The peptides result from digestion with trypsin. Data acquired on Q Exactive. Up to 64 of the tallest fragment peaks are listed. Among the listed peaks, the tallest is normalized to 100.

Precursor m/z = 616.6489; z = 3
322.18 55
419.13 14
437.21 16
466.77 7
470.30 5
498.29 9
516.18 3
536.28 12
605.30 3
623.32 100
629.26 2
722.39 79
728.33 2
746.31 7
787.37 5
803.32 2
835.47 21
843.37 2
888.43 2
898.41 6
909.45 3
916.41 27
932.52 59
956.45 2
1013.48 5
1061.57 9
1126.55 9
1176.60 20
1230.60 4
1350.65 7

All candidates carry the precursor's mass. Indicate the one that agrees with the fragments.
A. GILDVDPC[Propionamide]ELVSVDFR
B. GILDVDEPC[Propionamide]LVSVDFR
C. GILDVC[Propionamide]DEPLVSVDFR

It's C: GILDVC[Propionamide]DEPLVSVDFR. The number of matched b and y ions is 10 for A, 10 for B and 15 for C.

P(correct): 90%
Fragment annotation: 437.21: y3 | 536.28: y4 | 623.32: y5 | 722.39: y6 | 835.47: y7 | 932.52: y8 | 466.77: y8 2+ | 1061.57: y9 | 1176.60: y10 | 1350.65: y11 | 498.29: b5 | 787.37: b7 | 916.41: b8 | 1013.48: b9 | 1126.55: b10 | 605.30: y5-H2O | 898.41: b8-H2O | 470.30: a5 | 516.18: C[Propionamide]DEP internal